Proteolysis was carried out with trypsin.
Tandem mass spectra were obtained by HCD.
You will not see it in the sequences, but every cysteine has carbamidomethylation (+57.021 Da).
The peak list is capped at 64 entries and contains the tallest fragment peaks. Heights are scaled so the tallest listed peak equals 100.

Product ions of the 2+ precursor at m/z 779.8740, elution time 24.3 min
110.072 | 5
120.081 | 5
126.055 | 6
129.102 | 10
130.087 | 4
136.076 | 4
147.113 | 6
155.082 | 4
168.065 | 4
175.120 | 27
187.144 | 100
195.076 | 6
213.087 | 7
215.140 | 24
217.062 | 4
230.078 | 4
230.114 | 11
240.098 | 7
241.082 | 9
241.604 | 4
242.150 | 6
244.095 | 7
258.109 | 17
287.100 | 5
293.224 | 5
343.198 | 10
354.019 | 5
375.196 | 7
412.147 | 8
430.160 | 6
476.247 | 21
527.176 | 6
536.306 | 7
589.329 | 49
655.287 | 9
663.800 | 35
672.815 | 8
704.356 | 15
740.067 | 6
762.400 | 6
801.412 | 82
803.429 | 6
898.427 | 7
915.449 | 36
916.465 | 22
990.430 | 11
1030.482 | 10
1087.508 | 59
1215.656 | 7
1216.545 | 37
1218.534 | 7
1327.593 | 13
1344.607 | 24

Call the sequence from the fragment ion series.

From precursor m/z 779.8740 and charge 2+, the neutral mass comes to 1557.733 Da.

For the y series, read from the C-terminus and start from water plus a proton (19.018):
y1 175.120: +156.102 = R
y3 375.196: +200.076 = tentatively A + E, order unknown
y4 476.247: +101.051 = T
y5 589.329: +113.082 = L/I
y6 704.356: +115.027 = D
y7 801.412: +97.056 = P
y8 915.449: +114.037 = N
y9 1030.482: +115.033 = D
y10 1087.508: +57.026 = G
y11 1216.545: +129.037 = E
y12 1344.607: +128.062 = Q
From: last y ion; to: whole peptide (MH+); difference: 214.13 = tentatively L/I + T, order unknown

b series from the N-terminal end, starting value H+ (1.007):
b2 215.140: +214.133 = tentatively L/I + T, order unknown
b3 343.198: +128.058 = Q

Reading, N- to C-terminus: <214.133>QEGDNPDLT<200.076>R (unresolved stretches are given as masses). Mass does not tell L from I, so L stands for either.

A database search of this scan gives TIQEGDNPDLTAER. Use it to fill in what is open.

214.133 Da is TI, whose residues add up to 214.132.
200.076 Da is AE, whose residues add up to 200.080.
Its calculated mass is 1557.727 Da, and the precursor gives 1557.733.

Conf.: 0.99
Fragment annotation:
a2	187.144
y7	801.412
y10	1087.508
y5	589.329
y11	1216.545
y8	915.449
y12-18^2	663.800
y1	175.120
y12	1344.607
b2	215.140
y4	476.247
QE internal	258.109
y6	704.356
QE-28 internal	230.114
y9	1030.482
b3	343.198
y3	375.196
QE-18 internal	240.098
y8-17	898.427
PD internal	213.087
QEGD internal	430.160
IQ internal	242.150
GDN internal	287.100
DN internal	230.078